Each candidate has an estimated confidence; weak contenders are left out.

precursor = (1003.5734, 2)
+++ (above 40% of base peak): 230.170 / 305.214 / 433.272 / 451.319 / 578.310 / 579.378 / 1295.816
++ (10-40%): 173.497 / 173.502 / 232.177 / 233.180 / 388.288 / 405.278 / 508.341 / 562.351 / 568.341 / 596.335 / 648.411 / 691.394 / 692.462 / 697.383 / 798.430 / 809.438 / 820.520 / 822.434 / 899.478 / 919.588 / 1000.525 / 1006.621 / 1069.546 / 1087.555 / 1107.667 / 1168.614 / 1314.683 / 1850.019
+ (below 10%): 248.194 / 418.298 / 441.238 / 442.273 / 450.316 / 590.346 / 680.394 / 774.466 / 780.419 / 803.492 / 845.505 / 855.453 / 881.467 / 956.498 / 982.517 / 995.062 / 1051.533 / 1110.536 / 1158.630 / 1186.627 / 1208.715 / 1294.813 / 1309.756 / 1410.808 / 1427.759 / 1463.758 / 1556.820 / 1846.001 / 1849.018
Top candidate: (+304.21)-QYTTTTSVQLQK(+304.21)
Estimated confidence: very strong, 99%
Molecular formula: C76[13C]14H150N18[15N]4O28
Precursor mass error: -0.9 ppm
Bonds covered: 11 of 11
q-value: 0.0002
Protein match: Huntingtin (Htt, P51111)
Location: 1406-1417
Species: Rattus norvegicus
Observed mass: 2005.132 Da
Stretches of unproven order: none
Peak assignments:
451.319 → y_1
433.272 → b_1
305.214 → tag ion
579.378 → y_2
596.335 → b_2
692.462 → y_3
820.520 → y_4
697.383 → b_3
798.430 → b_4
1000.525 → b_6
1168.614 → b_8-H2O
1069.546 → b_7-H2O
1314.683 → b_9
899.478 → b_5
405.278 → a_1
1087.555 → b_7
1107.667 → y_7
562.351 → y_2-NH3
1006.621 → y_6
568.341 → a_2
919.588 → y_5
803.492 → y_4-NH3
1186.627 → b_8
780.419 → b_4-H2O
1208.715 → y_8
995.062 → precursor-NH3++
1427.759 → b_10
1158.630 → a_8
1410.808 → y_10
881.467 → b_5-H2O
1309.756 → y_9
982.517 → b_6-H2O

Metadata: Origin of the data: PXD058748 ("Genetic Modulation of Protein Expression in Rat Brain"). The sample is from Rattus norvegicus. The protease used was trypsin. Fragmentation: HCD; instrument: Orbitrap Fusion.